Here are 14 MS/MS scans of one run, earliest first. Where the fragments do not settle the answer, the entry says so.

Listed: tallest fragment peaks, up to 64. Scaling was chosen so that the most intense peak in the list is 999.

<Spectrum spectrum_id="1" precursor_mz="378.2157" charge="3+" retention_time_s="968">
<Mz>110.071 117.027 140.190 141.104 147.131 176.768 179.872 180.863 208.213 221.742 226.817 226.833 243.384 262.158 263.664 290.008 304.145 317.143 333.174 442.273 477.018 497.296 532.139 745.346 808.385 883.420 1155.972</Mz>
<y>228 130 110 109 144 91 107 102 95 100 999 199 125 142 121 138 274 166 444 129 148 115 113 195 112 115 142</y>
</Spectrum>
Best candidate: unassigned

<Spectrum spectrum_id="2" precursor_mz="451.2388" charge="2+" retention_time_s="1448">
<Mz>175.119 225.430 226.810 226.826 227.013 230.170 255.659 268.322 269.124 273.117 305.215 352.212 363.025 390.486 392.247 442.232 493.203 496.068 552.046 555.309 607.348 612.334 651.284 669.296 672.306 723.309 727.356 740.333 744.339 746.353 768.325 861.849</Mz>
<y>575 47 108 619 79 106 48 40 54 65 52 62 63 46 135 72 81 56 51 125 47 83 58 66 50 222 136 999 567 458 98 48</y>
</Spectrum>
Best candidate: no confident match

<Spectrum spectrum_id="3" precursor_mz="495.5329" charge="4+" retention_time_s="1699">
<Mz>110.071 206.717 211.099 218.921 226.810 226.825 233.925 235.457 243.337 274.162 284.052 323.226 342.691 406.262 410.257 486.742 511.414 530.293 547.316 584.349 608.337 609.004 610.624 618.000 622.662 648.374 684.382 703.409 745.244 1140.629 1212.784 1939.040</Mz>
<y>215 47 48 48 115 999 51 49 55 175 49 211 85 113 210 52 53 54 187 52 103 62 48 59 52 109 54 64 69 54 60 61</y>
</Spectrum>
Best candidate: no peptide assigned

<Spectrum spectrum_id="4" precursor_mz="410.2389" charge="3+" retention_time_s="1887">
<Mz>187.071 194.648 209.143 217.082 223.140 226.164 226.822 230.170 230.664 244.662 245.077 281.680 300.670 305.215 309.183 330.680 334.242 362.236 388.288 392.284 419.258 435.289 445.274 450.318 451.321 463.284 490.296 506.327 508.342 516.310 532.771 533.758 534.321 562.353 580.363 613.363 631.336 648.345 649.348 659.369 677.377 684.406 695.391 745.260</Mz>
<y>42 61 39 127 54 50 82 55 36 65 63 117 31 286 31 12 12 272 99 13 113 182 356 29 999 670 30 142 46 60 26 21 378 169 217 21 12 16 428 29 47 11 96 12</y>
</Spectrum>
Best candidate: no reliable match

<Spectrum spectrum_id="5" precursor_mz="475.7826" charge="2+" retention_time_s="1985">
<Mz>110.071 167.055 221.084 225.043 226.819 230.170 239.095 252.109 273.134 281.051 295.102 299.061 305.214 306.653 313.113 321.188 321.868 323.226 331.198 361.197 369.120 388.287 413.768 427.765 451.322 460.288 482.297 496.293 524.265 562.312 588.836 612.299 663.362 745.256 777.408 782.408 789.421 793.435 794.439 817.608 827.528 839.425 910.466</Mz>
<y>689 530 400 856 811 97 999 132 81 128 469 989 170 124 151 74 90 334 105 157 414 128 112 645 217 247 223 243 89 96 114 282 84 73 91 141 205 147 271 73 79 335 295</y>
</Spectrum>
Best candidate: unassigned

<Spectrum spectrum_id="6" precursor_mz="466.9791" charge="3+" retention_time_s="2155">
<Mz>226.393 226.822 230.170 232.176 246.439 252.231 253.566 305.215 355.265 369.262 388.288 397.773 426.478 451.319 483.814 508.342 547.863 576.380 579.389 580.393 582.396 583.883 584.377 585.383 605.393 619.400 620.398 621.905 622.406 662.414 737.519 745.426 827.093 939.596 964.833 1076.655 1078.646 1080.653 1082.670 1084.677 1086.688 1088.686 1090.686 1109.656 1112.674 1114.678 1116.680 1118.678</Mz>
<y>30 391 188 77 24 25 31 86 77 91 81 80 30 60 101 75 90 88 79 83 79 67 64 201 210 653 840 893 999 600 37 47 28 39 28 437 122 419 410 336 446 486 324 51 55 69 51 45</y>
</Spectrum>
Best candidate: not identified

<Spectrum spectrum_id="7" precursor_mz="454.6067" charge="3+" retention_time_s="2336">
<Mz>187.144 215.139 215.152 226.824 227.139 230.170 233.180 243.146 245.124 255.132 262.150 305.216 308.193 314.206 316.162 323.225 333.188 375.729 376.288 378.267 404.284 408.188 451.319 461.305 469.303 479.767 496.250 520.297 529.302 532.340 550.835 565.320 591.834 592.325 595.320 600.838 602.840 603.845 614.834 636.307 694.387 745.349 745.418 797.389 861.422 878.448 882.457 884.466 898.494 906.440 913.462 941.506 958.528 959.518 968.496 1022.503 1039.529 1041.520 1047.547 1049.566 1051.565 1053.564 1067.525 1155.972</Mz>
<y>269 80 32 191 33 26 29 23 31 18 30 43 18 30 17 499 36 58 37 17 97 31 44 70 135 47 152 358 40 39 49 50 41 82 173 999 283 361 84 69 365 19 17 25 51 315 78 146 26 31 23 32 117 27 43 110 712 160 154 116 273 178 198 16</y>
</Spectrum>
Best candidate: not identified

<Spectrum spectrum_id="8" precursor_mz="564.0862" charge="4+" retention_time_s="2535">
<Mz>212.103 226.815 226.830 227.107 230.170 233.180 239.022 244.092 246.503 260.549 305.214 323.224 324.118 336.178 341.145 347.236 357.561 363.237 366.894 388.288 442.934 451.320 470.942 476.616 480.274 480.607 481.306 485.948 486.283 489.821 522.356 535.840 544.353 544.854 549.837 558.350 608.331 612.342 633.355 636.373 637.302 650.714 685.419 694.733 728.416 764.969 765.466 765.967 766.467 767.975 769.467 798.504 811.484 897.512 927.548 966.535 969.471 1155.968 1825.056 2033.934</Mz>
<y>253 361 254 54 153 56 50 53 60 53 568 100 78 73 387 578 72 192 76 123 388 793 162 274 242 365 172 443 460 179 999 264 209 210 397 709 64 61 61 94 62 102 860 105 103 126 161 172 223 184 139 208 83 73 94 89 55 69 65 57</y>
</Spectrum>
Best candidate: unknown

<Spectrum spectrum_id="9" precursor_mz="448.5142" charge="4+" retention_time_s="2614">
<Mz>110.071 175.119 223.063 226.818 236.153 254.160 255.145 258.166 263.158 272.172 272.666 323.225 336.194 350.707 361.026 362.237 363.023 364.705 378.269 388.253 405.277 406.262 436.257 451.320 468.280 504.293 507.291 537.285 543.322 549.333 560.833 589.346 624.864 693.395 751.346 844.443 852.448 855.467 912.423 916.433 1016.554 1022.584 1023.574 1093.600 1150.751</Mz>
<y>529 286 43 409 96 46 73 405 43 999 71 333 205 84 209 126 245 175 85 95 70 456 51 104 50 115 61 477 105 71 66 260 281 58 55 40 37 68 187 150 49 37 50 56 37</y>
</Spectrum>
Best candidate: no reliable match

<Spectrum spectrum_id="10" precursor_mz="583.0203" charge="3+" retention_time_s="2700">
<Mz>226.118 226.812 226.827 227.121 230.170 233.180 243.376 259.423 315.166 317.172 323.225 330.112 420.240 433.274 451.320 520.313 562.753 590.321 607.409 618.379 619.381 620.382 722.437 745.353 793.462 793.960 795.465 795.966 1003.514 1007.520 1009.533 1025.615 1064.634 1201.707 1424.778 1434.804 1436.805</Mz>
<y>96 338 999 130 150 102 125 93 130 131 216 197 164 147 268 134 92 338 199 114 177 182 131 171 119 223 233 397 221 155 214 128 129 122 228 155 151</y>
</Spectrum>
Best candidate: unassigned

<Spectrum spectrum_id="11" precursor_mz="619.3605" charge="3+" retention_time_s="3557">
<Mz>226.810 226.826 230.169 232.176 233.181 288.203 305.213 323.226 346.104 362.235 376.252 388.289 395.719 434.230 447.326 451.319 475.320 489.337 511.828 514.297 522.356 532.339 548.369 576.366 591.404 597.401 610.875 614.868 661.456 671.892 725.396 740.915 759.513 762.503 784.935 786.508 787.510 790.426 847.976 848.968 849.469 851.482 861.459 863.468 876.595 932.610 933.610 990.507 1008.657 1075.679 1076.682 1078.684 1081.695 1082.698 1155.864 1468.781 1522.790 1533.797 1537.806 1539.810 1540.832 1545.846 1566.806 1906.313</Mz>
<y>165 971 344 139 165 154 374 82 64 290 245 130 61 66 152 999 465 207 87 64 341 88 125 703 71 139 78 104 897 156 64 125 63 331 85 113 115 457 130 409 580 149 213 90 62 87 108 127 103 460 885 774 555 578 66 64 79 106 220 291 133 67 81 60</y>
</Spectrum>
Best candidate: [TMTpro]-AWYAK[TMTpro]NPELR - about even, 60%
Fragment assignments: 288.203: y2 | 514.297: y4 | 740.915: y9++ | 376.252: b1 | 725.396: b3 | 614.868: b5++ | 671.892: b6++ | 784.935: b8++ | 305.213: cleaved tag

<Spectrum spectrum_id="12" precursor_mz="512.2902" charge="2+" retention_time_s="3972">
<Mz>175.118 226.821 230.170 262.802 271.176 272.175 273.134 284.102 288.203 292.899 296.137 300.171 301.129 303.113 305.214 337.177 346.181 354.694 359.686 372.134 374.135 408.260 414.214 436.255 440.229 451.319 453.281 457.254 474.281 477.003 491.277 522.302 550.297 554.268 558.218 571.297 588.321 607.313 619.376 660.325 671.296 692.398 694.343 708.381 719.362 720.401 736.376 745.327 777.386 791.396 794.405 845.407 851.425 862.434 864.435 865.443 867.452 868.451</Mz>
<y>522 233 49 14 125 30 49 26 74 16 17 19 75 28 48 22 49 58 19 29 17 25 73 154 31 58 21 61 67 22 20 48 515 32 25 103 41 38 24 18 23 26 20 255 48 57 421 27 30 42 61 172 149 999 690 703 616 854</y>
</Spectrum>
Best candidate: unassigned

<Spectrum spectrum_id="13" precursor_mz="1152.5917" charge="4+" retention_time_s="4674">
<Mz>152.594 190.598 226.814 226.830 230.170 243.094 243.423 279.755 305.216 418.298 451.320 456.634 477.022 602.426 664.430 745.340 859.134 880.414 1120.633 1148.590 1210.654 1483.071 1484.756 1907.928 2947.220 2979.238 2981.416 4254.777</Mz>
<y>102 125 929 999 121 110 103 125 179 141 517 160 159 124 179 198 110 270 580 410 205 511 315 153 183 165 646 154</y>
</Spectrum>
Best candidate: unknown

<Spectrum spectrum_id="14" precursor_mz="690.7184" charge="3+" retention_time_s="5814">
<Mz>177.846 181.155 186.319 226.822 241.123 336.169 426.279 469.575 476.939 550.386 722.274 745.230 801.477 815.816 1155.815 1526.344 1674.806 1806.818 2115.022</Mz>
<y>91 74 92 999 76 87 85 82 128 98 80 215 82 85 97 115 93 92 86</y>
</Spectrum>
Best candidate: unassigned

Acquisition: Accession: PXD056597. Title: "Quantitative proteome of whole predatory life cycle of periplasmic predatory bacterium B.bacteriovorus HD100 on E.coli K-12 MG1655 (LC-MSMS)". This sample is of Bdellovibrio bacteriovorus HD100 origin. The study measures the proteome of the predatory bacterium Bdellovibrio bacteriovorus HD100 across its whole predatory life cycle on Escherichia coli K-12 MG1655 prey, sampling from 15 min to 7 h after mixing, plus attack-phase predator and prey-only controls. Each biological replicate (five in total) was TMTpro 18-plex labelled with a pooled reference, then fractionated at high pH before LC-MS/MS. Sample details: strain: HD100 and K-12 MG1655; material: cell pellet; genotype: wild type; medium: Ca/HEPES buffer. Enzyme: trypsin. Instrument = Orbitrap Fusion Lumos.